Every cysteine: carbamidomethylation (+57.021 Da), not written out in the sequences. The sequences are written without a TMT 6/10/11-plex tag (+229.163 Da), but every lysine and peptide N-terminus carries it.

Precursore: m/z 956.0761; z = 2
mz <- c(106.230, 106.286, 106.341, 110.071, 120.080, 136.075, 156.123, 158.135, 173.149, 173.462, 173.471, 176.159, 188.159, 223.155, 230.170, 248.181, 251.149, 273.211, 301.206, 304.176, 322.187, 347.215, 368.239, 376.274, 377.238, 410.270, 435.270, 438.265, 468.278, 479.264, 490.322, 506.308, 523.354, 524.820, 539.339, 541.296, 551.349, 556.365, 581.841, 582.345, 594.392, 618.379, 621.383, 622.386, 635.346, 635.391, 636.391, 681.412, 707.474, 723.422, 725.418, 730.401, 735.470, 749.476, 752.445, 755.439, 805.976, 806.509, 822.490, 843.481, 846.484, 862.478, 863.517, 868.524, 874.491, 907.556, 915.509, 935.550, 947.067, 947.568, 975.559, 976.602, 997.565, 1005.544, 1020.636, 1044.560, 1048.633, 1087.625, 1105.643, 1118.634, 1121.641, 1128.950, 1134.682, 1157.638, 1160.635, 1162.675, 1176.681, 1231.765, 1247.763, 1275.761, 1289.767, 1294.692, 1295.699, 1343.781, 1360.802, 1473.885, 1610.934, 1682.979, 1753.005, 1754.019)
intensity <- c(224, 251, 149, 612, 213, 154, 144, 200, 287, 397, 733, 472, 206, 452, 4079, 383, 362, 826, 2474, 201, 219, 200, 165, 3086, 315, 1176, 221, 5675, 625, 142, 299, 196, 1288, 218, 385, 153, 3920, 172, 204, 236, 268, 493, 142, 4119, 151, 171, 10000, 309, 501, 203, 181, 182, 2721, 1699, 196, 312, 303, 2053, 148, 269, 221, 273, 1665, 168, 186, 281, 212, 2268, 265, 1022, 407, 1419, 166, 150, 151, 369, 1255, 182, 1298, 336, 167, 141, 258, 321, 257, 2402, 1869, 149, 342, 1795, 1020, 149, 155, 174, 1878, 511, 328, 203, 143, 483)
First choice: AHIALAELNLPYK
Match probability: 0.99
Mods: only the fixed ones | Theoretical neutral mass: 1910.1395 Da | Protein: Glutathione S-transferase-like protein (CTHT_0011210, G0S0T9) | Measured neutral mass: 1910.138 Da | Residues the ladder does not order: none
Matched peaks: imm(H) (110.071), imm(Y) (136.075), int. HI-CO (223.155), whole tag (230.170), int. HI (251.149), a_1 (273.211), b_1 (301.206), int. HIA (322.187), y_1 (376.274), a_2 (410.270), int. HIAL (435.270), b_2 (438.265), b_7++ (468.278), a_3 (523.354), b_8++ (524.820), y_2 (539.339), b_3 (551.349), b_9++ (581.841), b_9++ isotope (582.345), a_4 (594.392), y_3-H2O (618.379), b_4 (622.386), y_3 (636.391), a_5 (707.474), b_5 (735.470), y_4 (749.476), y_12++ (805.976), b_6 (806.509), y_5-NH3 (846.484), y_5 (863.517), a_7 (907.556), b_7 (935.550), parent-H2O++ (947.067), parent-NH3++ (947.568), y_6 (976.602), a_8 (1020.636), b_8 (1048.633), y_7-H2O (1087.625), y_7 (1105.643), a_9 (1134.682), b_9 (1162.675), y_8 (1176.681), a_10 (1247.763), b_10 (1275.761), y_9 (1289.767), y_10-NH3 (1343.781), y_10 (1360.802), y_11 (1473.885), y_12 (1610.934)

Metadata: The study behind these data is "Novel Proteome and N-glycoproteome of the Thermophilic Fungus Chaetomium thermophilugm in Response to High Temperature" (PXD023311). Sample: Thermochaetoides thermophila. The sample: strain: CGMCC 3.17990; material: mycelium; medium: CCM medium; time: 3 days growth; temperature: 30, 50 and 55 °C mixed in one TMT set; fraction: 1. Proteins were digested with trypsin. Spectra from Q Exactive Plus, fragmentation method HCD.